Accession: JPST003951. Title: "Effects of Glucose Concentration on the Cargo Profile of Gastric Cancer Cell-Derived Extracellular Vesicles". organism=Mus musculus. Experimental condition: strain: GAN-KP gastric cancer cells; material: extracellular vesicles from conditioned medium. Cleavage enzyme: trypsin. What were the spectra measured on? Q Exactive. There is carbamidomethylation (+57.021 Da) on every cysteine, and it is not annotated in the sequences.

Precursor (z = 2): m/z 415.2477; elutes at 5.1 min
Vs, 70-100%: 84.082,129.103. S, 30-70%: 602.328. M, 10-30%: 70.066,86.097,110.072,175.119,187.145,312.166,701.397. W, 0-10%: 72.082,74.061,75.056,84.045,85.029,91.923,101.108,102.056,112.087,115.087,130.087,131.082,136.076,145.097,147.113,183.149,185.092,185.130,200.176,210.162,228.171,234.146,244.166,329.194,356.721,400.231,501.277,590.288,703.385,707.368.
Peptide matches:
1. KVTTAPGR	confident, 99%
Molecular formula: C35H64N12O11
Precursor mass error: -1.1 ppm
Cleavages seen: 6 of 7
Order not shown by the fragments: P6-G7
Fragment ions:
  175.119 y1
  329.194 y3
  400.231 y4
  501.277 y5
  602.328 y6
  701.397 y7
  228.171 b2
  312.166 y3-NH3
  210.162 b2-H2O
  101.108 a1
  200.176 a2
  70.066 immonium P
  72.082 immonium V
  74.061 immonium T
  84.082 immonium K-NH3
  112.087 immonium R-NH3